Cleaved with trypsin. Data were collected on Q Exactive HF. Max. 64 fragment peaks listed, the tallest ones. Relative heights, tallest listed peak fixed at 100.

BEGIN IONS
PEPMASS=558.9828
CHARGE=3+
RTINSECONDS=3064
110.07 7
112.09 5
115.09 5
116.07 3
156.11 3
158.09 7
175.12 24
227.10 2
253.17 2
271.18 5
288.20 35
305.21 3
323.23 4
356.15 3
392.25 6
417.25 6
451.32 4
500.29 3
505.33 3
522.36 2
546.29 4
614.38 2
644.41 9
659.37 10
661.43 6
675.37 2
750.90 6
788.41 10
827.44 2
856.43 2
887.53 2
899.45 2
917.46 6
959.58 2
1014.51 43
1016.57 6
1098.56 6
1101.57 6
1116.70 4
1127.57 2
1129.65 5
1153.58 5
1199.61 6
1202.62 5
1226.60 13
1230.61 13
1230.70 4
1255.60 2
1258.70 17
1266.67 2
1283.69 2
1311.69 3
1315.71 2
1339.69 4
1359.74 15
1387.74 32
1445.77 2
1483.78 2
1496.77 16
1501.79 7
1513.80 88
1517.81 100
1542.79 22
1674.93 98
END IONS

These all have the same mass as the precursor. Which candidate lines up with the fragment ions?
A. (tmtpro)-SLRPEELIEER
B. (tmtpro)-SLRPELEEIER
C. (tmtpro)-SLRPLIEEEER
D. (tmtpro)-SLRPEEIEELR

D, (tmtpro)-SLRPEEIEELR. A count of matched b and y ions gives 14 for A, 14 for B, 8 for C and 17 for D.

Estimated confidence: 0.99
Peak assignments: 112.09: imm R-NH3; 158.09: y1-NH3; 175.12: y1; 271.18: y2-NH3; 288.20: y2; 305.21: intact tag; 356.15: internal PEE; 392.25: b1; 417.25: y3; 505.33: b2; 546.29: y4; 644.41: b3-NH3; 659.37: y5; 661.43: b3; 788.41: y6; 887.53: b5; 899.45: y7-H2O; 917.46: y7; 1014.51: y8; 1016.57: b6; 1129.65: b7; 1153.58: y9-NH3; 1230.70: a8; 1258.70: b8; 1266.67: y10-NH3; 1283.69: y10; 1359.74: a9; 1387.74: b9; 1674.93: precursor